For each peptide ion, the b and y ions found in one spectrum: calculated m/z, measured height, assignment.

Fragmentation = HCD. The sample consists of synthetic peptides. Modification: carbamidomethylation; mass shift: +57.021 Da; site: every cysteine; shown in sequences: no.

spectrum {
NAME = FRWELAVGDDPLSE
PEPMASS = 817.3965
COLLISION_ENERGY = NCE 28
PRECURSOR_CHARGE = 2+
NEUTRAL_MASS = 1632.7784
      m/e     Abund       Ion
  148.060        15        y1
  235.092        80        y2
  304.177         7        b2
  348.177         2        y3
  445.229        78        y4
  451.748         4      b7++
  490.256         2        b3
  560.256        11        y5
  595.285        16     b10++
  619.299        17        b4
  643.812        46     b11++
  700.354         9     b12++
  732.305        11        y7
  732.383        19        b5
  743.862        18     y13++
  743.870        18     b13++
  803.420        45        b6
  831.373        18        y8
  902.488        99        b7
  959.510         9        b8
 1015.494         3       y10
 1074.537        22        b9
 1189.564       100       b10
 1286.616         4       b11
 1330.616         1       y12
 1399.700        39       b12
 1486.717         2       y13
 1486.733         2       b13
}

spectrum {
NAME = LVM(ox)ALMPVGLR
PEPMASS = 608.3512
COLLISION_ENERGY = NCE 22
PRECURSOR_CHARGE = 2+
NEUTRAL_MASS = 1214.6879
      m/e     Abund       Ion
  175.119         3        y1
  213.160        30        b2
  271.176         1      y5++
  288.203         1        y2
  345.224         7        y3
  360.195        14        b3
  431.232        14        b4
  444.293         1        y4
  502.275       100      y9++
  541.346        61        y5
  544.316        19        b5
  551.809        13     y10++
  672.386        35        y6
  675.357        21        b6
  772.410         1        b7
  785.470        16        y7
  856.507        20        y8
  871.478         3        b8
  928.499         1        b9
 1003.543        43        y9
 1041.583         1       b10
 1102.611         1       y10
}

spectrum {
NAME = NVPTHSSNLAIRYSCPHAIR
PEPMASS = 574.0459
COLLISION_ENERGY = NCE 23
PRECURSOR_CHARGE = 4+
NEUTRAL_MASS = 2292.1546
      m/e     Abund       Ion
  175.119         1        y1
  214.119        14        b2
  553.291         1    y14+++
  567.611         1    b15+++
  582.302         3    y15+++
  627.988        10    y16+++
  661.671         5    y17+++
  672.354         3     y11++
  694.022       100    y18+++
  872.949         4     y15++
}

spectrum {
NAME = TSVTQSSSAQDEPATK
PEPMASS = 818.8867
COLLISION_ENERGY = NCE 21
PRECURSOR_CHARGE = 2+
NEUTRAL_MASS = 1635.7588
      m/e     Abund       Ion
  248.160        16        y2
  389.203        25        b4
  416.250        99        y4
  517.262        32        b5
  545.293        19        y5
  660.320        18        y6
  675.313        59     y13++
  724.847        20     y14++
  788.378        35        y7
  849.395        17        b9
  859.416        41        y8
  946.448        32        y9
 1033.480        59       y10
 1120.512       100       y11
 1221.523        36       b12
 1349.618        25       y13
}